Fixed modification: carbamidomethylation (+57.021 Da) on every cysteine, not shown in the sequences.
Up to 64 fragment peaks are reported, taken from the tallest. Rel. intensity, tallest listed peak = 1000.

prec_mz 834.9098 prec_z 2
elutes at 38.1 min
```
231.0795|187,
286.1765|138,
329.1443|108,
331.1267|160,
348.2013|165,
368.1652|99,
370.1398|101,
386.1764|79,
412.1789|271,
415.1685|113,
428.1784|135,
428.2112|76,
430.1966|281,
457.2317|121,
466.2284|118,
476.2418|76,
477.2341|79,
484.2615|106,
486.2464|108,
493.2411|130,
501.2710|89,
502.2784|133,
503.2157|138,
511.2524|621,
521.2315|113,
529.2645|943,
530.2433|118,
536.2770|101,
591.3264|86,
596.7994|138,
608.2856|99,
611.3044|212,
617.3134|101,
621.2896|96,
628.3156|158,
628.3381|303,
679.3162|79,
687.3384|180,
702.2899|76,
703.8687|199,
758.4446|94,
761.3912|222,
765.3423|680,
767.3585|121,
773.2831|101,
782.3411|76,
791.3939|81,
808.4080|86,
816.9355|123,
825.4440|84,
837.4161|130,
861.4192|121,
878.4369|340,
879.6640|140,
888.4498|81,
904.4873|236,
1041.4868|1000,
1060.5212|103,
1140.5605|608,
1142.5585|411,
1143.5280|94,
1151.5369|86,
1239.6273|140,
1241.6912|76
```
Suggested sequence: VTNDVVYLSAMEEAK
Estimated confidence: highly likely, 90%
Mods: none | Calculated mass: 1667.8076 Da | Explained intensity: 53% | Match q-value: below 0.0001 | Protein's organism: Brucella abortus | Neutral mass: 1667.805 Da
Interpreted peaks:
```
231.0795|187 ?,
286.1765|138 ?,
329.1443|108 ?,
331.1267|160 internal TND,
348.2013|165 ?,
368.1652|99 ?,
370.1398|101 ?,
386.1764|79 ?,
412.1789|271 b4-H2O,
415.1685|113 ?,
428.1784|135 ?,
428.2112|76 ?,
430.1966|281 b4,
457.2317|121 ?,
466.2284|118 ?,
476.2418|76 y4,
477.2341|79 internal DVVY,
484.2615|106 ?,
486.2464|108 ?,
493.2411|130 ?,
501.2710|89 a5,
502.2784|133 ?,
503.2157|138 ?,
511.2524|621 b5-H2O,
521.2315|113 ?,
529.2645|943 b5,
530.2433|118 ?,
536.2770|101 ?,
591.3264|86 ?,
596.7994|138 ?,
608.2856|99 ?,
611.3044|212 b6-NH3,
617.3134|101 ?,
621.2896|96 ?,
628.3156|158 ?,
628.3381|303 b6,
679.3162|79 ?,
687.3384|180 ?,
702.2899|76 ?,
703.8687|199 ?,
758.4446|94 ?,
761.3912|222 ?,
765.3423|680 y7,
767.3585|121 ?,
773.2831|101 ?,
782.3411|76 ?,
791.3939|81 b7,
808.4080|86 ?,
816.9355|123 ?,
825.4440|84 ?,
837.4161|130 ?,
861.4192|121 y8-NH3,
878.4369|340 y8,
879.6640|140 ?,
888.4498|81 ?,
904.4873|236 b8,
1041.4868|1000 y9,
1060.5212|103 ?,
1140.5605|608 y10,
1142.5585|411 ?,
1143.5280|94 ?,
1151.5369|86 ?,
1239.6273|140 y11,
1241.6912|76 ?
```

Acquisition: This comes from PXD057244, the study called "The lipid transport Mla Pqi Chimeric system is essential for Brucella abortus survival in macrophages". The sample was taken from Brucella abortus. Enzyme used for proteolysis: trypsin. Spectrometer: timsTOF Pro.